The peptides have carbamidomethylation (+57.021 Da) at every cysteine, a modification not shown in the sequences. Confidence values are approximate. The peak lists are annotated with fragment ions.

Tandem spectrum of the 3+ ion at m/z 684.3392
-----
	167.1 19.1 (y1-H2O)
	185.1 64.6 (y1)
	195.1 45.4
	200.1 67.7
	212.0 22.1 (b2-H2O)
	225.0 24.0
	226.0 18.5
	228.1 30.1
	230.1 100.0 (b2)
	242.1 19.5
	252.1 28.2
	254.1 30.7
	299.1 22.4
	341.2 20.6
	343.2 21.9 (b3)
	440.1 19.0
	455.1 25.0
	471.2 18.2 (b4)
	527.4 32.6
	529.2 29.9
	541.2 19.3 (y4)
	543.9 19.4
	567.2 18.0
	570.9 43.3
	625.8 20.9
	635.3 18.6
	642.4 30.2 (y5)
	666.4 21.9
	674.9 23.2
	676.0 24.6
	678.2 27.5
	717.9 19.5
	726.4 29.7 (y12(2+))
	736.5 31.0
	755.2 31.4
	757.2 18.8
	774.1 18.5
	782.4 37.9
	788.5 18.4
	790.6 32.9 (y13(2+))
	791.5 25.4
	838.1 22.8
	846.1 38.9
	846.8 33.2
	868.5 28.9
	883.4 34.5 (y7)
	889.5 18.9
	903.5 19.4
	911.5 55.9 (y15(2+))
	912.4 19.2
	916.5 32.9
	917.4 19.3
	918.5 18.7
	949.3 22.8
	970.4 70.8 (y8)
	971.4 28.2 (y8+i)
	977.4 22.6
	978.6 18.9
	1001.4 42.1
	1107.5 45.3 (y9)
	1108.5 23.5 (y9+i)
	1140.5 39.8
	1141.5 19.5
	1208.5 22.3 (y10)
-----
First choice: TQLQENETHSQLTNLER(+10) [99%]
Mods: a heavy SILAC label on R17
Monoisotopic mass: 2049.9955 Da
Intensity explained: 34%
Cleavages seen: 11 of 16
Protein: Intraflagellar transport protein 74 homolog (IFT74, Q96LB3)
Location: 531-547
Organism: Homo sapiens

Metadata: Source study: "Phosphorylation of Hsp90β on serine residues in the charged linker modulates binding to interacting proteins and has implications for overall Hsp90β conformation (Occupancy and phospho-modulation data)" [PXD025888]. Origin (species): Homo sapiens. Instrument of acquisition: Orbitrap Fusion. The fragment scans are low resolution (about ±0.5 m/z).